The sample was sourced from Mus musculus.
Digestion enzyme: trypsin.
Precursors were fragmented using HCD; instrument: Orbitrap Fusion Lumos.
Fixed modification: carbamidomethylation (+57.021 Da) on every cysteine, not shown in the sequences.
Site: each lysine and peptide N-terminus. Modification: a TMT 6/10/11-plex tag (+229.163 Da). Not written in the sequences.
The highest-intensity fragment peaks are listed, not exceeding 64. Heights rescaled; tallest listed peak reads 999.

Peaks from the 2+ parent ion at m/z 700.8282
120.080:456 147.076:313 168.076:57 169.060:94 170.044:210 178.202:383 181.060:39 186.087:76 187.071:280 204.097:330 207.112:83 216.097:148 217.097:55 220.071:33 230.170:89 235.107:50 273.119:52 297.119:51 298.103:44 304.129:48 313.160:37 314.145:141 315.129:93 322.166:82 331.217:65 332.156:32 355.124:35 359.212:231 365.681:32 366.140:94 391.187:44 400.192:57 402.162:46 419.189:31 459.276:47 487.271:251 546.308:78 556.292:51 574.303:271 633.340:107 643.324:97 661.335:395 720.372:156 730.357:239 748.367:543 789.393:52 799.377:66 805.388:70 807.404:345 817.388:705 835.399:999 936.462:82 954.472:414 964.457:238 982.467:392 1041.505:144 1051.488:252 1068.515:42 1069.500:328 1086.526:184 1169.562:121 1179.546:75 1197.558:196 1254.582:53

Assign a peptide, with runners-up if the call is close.
EQSSSSFSQGQ
Probability: 0.99
Other possibilities: none

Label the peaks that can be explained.
147.08 y1; 204.10 y2; 332.16 y3; 419.19 y4; 359.21 b1; 487.27 b2; 574.30 b3; 661.34 b4; 748.37 b5; 835.40 b6; 982.47 b7; 1069.50 b8; 1197.56 b9; 1254.58 b10; 186.09 y2-18; 187.07 y2-17; 314.15 y3-18; 315.13 y3-17; 402.16 y4-17; 556.29 b3-18; 643.32 b4-18; 730.36 b5-18; 817.39 b6-18; 964.46 b7-18; 1051.49 b8-18; 1179.55 b9-18; 331.22 a1; 459.28 a2; 546.31 a3; 633.34 a4; 720.37 a5; 807.40 a6; 954.47 a7; 1041.51 a8; 1169.56 a9; 207.11 internal SF-28; 216.10 internal QS; 217.10 internal SF-18; 235.11 internal SF; 273.12 internal SQG; 120.08 immonium F; 230.17 whole tag

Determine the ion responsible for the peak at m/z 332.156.
m/z: 332.156 | Ion: y3 | Description: the last 3 residues (QGQ), charge 1+